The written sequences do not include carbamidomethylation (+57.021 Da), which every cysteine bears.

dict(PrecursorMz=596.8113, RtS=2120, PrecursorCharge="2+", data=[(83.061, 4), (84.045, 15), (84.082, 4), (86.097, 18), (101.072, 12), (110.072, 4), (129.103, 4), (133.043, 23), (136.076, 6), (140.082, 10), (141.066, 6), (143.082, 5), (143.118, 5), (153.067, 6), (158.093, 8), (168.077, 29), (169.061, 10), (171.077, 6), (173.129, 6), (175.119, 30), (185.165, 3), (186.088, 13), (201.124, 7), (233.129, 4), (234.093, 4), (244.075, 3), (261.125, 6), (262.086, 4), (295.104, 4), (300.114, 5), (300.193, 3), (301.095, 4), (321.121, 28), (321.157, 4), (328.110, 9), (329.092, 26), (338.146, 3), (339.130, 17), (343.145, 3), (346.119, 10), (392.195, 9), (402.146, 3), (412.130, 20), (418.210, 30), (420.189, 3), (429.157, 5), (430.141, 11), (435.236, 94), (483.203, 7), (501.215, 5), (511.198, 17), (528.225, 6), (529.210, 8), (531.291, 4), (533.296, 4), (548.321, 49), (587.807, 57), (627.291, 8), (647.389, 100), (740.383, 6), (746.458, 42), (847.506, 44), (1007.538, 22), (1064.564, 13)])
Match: QGCTVVIPYR (confidence 99%)
PTMs: only the fixed ones | Elemental formula: C52H85N15O15S | Calculated mass: 1191.6070 Da | Intensity explained: 80% | From protein: Protein-lysine N-methyltransferase EFM5 (EFM5, A0A9N8RAT5) | Residues: 71-80 | Order taken from the database: P8-Y9
Annotation:
175.12 y_1
435.24 y_3
548.32 y_4
647.39 y_5
746.46 y_6
847.51 y_7
1007.54 y_8
1064.56 y_9
186.09 b_2
346.12 b_3
321.16 y_2-NH3
418.21 y_3-NH3
531.29 y_4-NH3
168.08 b_2-H2O
169.06 b_2-NH3
328.11 b_3-H2O
329.09 b_3-NH3
429.16 b_4-H2O
430.14 b_4-NH3
528.23 b_5-H2O
529.21 b_5-NH3
627.29 b_6-H2O
740.38 b_7-H2O
101.07 a_1
158.09 a_2
587.81 parent-H2O++
173.13 int. TV-CO
201.12 int. TV
233.13 int. PY-CO
234.09 int. CT-CO
244.08 int. CT-H2O
261.13 int. PY
262.09 int. CT
300.19 int. TVV
84.05 imm. Q-NH3
86.10 imm. L/I
133.04 imm. C(cam)
136.08 imm. Y

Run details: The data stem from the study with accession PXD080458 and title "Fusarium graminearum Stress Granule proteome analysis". Sampled organism(s): Fusarium graminearum. Conditions of this sample: extract: stress granule-enriched fraction. Proteolytic enzyme: trypsin. Measured on Q Exactive.